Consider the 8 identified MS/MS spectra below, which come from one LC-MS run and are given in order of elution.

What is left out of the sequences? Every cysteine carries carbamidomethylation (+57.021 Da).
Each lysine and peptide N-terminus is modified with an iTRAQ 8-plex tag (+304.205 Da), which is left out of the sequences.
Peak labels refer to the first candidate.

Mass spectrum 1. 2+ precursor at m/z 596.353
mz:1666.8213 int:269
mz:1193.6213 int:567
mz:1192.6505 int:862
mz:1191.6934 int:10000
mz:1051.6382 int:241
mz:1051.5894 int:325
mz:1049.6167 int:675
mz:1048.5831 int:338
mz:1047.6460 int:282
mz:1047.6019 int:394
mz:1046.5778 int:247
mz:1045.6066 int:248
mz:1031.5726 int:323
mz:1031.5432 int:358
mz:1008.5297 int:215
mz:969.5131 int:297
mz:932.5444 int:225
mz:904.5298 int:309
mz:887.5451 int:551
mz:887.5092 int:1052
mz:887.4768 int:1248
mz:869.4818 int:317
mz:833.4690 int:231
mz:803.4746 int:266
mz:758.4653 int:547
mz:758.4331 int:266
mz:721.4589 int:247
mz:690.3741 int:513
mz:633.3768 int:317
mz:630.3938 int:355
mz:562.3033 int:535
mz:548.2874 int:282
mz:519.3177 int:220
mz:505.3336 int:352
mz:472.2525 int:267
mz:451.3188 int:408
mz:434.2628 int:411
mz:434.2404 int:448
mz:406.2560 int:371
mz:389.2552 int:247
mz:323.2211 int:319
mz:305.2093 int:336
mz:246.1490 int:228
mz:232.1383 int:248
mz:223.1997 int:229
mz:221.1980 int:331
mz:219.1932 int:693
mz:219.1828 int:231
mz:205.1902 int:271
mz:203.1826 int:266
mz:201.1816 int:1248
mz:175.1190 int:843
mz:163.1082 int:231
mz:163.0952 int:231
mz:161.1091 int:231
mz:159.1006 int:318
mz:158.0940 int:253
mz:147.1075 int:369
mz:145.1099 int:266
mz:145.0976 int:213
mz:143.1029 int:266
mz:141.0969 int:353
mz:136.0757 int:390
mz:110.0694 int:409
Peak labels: 175.1190 -> y1 +R, 389.2552 -> y3 +TI, 630.3938 -> y5 +QI, 758.4653 -> y6 +Q, 434.2628 -> b1 +E, 562.3033 -> b2 +Q, 690.3741 -> b3 +Q, 158.0940 -> y1-NH3, 887.4768 -> b5-NH3, 406.2560 -> a1
Top candidate: EQQITIR
Certainty: 0.95
Modified residues: only the fixed ones | Explained intensity: 15% | Order not fixed by the main ion series: T5-I6

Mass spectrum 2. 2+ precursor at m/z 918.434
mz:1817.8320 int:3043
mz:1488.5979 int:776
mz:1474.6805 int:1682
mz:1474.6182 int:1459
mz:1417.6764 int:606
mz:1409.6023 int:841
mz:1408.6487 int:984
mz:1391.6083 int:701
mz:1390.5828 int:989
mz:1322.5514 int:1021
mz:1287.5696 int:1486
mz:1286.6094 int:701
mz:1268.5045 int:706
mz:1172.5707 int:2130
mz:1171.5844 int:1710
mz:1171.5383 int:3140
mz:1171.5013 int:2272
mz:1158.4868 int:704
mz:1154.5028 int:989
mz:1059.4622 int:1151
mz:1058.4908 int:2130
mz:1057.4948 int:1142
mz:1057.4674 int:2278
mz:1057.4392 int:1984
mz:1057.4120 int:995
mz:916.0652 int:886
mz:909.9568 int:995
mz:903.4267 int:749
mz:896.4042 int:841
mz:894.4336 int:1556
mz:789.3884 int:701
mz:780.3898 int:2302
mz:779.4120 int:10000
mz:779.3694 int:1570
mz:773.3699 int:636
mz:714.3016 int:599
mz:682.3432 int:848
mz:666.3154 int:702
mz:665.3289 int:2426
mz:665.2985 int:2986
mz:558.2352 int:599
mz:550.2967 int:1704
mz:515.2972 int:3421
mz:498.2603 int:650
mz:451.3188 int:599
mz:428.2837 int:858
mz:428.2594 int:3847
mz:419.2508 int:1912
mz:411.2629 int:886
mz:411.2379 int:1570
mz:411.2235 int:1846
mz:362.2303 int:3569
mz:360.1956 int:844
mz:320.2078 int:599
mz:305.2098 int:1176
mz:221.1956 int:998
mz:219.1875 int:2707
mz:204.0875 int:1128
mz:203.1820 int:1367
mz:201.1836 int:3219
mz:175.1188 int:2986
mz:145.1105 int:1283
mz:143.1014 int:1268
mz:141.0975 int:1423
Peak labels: 175.1188 -> y1 +R, 428.2594 -> y4 +PGV, 515.2972 -> y5 +S, 779.4120 -> y7 +TY, 894.4336 -> y8 +D, 1057.4948 -> y9 +Y, 1171.5383 -> y10 +N, 1474.6182 -> y13 +GMD, 362.2303 -> b1 +G, 419.2508 -> b2 +G, 550.2967 -> b3 +M, 665.3289 -> b4 +D, 779.3694 -> b5 +N, 1057.4674 -> b7 +YD, 1158.4868 -> b8 +T, 411.2379 -> y4-NH3, 498.2603 -> y5-NH3, 1154.5028 -> y10-NH3, 1390.5828 -> b10-H2O, 1488.5979 -> b11-NH3
Top candidate: GGMDNYDTYSPGVR
Certainty: 0.99
Modified residues: only the fixed ones | Explained intensity: 45% | Order not fixed by the main ion series: P11-V13

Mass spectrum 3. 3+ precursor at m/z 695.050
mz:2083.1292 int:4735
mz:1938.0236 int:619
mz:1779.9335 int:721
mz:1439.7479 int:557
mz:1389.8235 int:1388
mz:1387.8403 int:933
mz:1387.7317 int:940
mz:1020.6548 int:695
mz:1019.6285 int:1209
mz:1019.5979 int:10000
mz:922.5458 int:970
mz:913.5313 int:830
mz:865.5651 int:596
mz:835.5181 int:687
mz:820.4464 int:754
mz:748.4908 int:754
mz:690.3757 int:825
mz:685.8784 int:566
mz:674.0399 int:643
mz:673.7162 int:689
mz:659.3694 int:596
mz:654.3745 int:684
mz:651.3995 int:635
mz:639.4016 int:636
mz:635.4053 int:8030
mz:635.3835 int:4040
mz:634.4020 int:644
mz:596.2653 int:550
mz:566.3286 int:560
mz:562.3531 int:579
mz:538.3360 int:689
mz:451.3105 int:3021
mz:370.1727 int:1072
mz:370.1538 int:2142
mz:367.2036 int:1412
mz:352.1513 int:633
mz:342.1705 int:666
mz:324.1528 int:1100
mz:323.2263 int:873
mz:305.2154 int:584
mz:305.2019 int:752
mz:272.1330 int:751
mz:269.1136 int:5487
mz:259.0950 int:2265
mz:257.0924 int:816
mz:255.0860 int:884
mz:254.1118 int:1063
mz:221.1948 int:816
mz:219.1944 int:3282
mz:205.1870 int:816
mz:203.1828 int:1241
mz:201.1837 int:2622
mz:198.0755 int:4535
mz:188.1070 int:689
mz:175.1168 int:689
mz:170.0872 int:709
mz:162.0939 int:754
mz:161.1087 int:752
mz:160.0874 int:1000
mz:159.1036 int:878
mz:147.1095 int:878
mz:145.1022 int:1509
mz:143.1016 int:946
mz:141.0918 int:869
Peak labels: 451.3105 -> y1 +K, 651.3995 -> y3 +AE, 659.3694 -> b9^2, 562.3531 -> y2-H2O, 673.7162 -> p-CH4SO^3, 2083.1292 -> p, 305.2154 -> cleaved tag
Top candidate: DRPALAM(+15.99)IEDAEK
Certainty: 0.90
Modified residues: oxidation on M7 | Explained intensity: 12% | Order not fixed by the main ion series: D1-E9, A11-E12

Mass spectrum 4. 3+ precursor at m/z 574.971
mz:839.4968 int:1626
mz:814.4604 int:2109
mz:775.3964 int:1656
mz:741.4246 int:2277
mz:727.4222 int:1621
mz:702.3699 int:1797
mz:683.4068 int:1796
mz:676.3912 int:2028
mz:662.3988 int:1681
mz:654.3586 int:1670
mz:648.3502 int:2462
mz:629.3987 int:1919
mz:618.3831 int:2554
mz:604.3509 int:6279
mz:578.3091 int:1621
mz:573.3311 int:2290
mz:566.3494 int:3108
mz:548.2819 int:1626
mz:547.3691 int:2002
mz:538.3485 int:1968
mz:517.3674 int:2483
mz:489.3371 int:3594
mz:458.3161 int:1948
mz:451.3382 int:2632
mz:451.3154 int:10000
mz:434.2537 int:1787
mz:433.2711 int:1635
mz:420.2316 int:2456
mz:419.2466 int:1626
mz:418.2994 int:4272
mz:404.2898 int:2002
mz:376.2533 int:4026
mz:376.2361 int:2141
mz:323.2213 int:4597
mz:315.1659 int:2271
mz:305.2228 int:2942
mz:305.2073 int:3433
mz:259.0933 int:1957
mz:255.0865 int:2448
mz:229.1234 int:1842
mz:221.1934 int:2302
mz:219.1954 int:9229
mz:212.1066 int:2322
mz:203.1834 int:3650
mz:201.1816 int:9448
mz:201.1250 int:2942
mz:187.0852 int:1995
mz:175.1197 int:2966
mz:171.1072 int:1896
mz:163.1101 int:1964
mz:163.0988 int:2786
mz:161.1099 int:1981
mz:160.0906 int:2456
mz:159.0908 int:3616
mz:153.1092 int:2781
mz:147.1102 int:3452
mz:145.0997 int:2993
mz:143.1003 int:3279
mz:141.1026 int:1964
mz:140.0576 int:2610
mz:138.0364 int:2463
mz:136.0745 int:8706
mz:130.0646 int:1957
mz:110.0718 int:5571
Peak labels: 175.1197 -> y1 +R, 458.3161 -> y4 +AIV, 573.3311 -> y5 +D, 702.3699 -> y6 +E, 376.2533 -> b1 +A, 489.3371 -> b2 +L, 604.3509 -> b3 +D
Top candidate: ALDMNTAEDAIVR
Certainty: 0.90
Modified residues: only the fixed ones | Explained intensity: 12% | Order not fixed by the main ion series: M4-A7, A10-V12

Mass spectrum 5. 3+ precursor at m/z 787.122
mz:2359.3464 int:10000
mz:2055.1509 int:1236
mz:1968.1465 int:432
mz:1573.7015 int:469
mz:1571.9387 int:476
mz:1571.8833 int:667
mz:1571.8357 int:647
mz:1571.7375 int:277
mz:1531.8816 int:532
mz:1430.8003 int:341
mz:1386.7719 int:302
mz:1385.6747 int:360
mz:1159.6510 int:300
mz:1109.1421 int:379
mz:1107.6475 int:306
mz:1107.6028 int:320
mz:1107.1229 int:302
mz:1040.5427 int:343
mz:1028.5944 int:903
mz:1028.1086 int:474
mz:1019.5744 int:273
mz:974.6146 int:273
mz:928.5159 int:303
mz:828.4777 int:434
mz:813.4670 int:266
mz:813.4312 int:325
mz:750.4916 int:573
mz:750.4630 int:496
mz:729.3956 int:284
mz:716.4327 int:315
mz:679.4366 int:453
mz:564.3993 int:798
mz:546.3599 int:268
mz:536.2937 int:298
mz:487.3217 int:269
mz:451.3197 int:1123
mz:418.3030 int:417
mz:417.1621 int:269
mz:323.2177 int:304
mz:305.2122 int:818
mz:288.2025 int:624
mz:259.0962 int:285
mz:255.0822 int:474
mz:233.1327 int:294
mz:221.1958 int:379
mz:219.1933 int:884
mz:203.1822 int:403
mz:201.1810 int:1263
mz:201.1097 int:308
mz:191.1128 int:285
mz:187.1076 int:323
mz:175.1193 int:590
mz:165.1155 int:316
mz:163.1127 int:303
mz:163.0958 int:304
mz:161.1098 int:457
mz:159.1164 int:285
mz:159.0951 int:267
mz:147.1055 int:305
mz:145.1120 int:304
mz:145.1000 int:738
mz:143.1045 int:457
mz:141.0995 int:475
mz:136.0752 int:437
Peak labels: 175.1193 -> y1 +R, 288.2025 -> y2 +I, 828.4777 -> y8, 1159.6510 -> y11 +TET, 1968.1465 -> y18, 974.6146 -> b6, 1430.8003 -> b10, 1531.8816 -> b11 +T, 487.3217 -> b2-H2O, 2055.1509 -> b17-NH3, 2359.3464 -> p, 305.2122 -> cleaved tag
Top candidate: SLLTVRPETETPVSAVSIR
Certainty: 0.90
Modified residues: only the fixed ones | Explained intensity: 41% | Order not fixed by the main ion series: L2-R6, P7-E8, T9-E10, P12-S17

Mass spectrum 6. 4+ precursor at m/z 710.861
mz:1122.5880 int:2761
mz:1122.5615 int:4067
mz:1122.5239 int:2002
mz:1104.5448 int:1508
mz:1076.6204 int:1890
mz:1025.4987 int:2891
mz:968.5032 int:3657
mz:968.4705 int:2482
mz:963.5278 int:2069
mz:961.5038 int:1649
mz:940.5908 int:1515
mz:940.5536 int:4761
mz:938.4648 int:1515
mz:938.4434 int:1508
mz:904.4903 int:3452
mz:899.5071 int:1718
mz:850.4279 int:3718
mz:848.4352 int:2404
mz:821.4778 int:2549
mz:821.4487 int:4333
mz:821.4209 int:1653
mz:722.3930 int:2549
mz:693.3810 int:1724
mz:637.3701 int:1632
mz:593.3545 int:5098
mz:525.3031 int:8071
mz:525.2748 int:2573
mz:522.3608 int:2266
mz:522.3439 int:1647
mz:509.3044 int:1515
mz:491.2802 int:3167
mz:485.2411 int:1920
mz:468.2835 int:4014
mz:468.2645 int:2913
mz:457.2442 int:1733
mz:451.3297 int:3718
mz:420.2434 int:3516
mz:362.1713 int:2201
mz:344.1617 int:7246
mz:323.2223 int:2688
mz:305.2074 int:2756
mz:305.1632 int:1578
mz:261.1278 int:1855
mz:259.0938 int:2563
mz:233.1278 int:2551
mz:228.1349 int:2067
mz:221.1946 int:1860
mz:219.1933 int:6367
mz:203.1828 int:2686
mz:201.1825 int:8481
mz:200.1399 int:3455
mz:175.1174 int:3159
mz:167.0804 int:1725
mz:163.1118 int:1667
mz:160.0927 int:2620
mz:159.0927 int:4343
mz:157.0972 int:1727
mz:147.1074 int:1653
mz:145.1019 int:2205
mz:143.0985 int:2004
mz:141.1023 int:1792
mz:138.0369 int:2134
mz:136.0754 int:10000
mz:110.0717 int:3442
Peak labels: 175.1174 -> y1 +R, 593.3545 -> y5, 722.3930 -> y6 +E, 938.4648 -> y8 +SE, 1025.4987 -> y9 +S, 1122.5239 -> y10 +P, 468.2835 -> b1 +Y, 525.3031 -> b2 +G, 693.3810 -> b4 +PA, 821.4487 -> b5 +Q, 968.4705 -> b6 +M(+15.99), 305.1632 -> y2-NH3, 1104.5448 -> y10-H2O, 904.4903 -> b6-CH4SO, 344.1617 -> internal PYT-H2O, 362.1713 -> internal PYT, 136.0754 -> immonium Y
Top candidate: YGPAQM(+15.99)PYTLLYPSSEEGLTFR
Certainty: 0.90
Modified residues: oxidation on M6 | Explained intensity: 34% | Order not fixed by the main ion series: P3-A4, P7-Y12, S15-E16, G18-F21

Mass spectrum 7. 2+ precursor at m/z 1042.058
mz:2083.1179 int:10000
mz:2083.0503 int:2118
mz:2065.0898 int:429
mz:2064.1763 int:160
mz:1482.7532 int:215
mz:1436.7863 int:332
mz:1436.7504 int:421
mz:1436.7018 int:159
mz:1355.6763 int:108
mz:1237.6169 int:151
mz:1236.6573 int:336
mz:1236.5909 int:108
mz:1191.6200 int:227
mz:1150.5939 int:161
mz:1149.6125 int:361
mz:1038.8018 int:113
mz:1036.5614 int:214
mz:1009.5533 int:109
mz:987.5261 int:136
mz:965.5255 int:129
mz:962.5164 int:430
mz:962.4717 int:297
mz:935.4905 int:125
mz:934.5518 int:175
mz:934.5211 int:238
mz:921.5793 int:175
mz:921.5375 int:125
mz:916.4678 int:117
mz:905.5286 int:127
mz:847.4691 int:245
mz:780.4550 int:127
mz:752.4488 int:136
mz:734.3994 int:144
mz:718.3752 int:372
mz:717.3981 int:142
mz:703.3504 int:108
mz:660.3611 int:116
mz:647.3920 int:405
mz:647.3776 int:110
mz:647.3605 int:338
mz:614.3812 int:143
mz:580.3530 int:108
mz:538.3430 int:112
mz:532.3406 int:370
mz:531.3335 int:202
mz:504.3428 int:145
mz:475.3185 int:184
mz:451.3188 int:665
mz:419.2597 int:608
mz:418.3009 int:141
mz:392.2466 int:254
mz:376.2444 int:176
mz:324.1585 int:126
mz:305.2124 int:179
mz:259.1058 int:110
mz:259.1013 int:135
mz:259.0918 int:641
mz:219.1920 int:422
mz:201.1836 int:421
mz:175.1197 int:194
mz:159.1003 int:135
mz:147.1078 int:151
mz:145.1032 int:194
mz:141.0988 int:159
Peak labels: 175.1197 -> y1 +R, 531.3335 -> y5, 660.3611 -> y6 +E, 1149.6125 -> y11, 1436.7504 -> y14 +SLS, 419.2597 -> b1 +N, 532.3406 -> b2 +I, 647.3605 -> b3 +D, 734.3994 -> b4 +S, 847.4691 -> b5 +L, 934.5211 -> b6 +S, 504.3428 -> a2, 2083.1179 -> p, 305.2124 -> cleaved tag
Top candidate: NIDSLSPSSAFEALTAR
Certainty: 0.90
Modified residues: only the fixed ones | Explained intensity: 52% | Order not fixed by the main ion series: P7-F11, A13-A16

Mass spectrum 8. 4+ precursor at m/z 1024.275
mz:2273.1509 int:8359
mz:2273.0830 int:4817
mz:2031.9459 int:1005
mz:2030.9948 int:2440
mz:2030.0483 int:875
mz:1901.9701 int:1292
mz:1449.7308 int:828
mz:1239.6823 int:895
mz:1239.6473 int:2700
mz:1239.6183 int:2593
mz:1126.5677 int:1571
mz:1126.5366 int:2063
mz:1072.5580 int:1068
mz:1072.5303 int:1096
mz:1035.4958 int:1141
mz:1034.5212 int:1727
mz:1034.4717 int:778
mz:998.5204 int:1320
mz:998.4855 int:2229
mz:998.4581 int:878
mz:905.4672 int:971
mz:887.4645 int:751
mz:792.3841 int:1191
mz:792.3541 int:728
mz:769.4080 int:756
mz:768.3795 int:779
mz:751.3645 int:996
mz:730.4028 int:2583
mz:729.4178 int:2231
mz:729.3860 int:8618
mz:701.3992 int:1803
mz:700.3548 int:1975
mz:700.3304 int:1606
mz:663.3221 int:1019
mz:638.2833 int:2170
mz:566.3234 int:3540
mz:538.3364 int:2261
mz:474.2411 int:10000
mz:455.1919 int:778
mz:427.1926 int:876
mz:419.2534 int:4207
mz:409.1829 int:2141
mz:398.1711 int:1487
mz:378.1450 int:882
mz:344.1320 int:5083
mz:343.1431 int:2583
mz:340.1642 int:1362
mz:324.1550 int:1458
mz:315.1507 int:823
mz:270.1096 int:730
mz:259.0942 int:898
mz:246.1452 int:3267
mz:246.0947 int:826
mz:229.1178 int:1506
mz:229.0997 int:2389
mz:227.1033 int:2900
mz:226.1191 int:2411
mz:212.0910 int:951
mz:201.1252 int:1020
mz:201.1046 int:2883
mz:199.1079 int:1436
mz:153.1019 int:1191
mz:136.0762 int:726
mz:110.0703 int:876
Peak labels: 246.1452 -> y2 +NI, 474.2411 -> y4 +PM, 700.3304 -> y6 +PE, 419.2534 -> b1 +N, 566.3234 -> b2 +F, 729.3860 -> b3 +Y, 998.4855 -> b6 +PGD, 1126.5366 -> b7 +Q, 1239.6183 -> b8 +L, 1901.9701 -> b13, 2030.9948 -> b14 +E, 1072.5303 -> b15^2 +L, 2273.1509 -> b16 +E, 229.1178 -> y2-NH3, 538.3364 -> a2, 701.3992 -> a3, 199.1079 -> internal EP-CO, 201.1046 -> internal PM-CO, 201.1252 -> internal SL, 226.1191 -> internal PQ, 227.1033 -> internal EP, 229.0997 -> internal PM, 259.0942 -> internal EE, 270.1096 -> internal PGD, 324.1550 -> internal PEP, 343.1431 -> internal PMN, 427.1926 -> internal PQNS, 455.1919 -> internal PEPM, 663.3221 -> internal PLWHE, 110.0703 -> immonium H, 136.0762 -> immonium Y
Top candidate: NFYPGDQLPLWHEELEPQNSLLDILGAPEPMNI
Certainty: 0.90
Modified residues: only the fixed ones | Explained intensity: 62% | Order not fixed by the main ion series: P4-D6, P9-E13, P17-A27, P28-E29, P30-M31, N32-I33

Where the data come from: The sample was obtained from Arachis hypogaea. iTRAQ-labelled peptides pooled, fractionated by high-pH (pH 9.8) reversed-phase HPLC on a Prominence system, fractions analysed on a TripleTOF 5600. Sample details: run type: fraction series; material: shell; extract: high-pH reversed-phase peptide fraction; itraq channels: mixed treatment conditions. Peptides were generated by digestion with trypsin. Instrument | TripleTOF 5600.